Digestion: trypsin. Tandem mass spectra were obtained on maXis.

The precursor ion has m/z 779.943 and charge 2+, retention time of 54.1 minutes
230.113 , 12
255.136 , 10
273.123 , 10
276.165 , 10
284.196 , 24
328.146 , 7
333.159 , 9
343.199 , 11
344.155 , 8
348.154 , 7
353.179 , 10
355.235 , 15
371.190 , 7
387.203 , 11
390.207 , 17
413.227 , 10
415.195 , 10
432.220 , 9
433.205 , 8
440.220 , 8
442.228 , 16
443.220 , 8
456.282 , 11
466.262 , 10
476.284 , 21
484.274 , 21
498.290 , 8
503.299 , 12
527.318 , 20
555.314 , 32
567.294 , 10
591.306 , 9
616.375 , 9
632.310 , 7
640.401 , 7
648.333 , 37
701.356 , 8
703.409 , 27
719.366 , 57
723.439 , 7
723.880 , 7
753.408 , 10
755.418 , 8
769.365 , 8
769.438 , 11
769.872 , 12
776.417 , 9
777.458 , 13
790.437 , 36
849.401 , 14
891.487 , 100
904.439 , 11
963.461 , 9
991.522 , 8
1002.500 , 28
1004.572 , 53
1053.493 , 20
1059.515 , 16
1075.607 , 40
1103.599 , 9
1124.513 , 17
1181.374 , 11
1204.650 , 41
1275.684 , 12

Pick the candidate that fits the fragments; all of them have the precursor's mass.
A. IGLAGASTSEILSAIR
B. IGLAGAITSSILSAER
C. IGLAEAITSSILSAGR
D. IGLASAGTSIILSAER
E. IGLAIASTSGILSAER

The answer is IGLAEAITSSILSAGR, option C.

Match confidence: 0.99
Explained peaks: y4 = 390.21, y5 = 503.30, y6 = 616.38, y7 = 703.41, y8 = 790.44, y9 = 891.49, y10 = 1004.57, y11 = 1075.61, y12 = 1204.65, y13 = 1275.68, b3 = 284.20, b4 = 355.24, b5 = 484.27, b6 = 555.31, b8 = 769.44, b5-H2O = 466.26, a5 = 456.28, a6 = 527.32, int GLAE = 371.19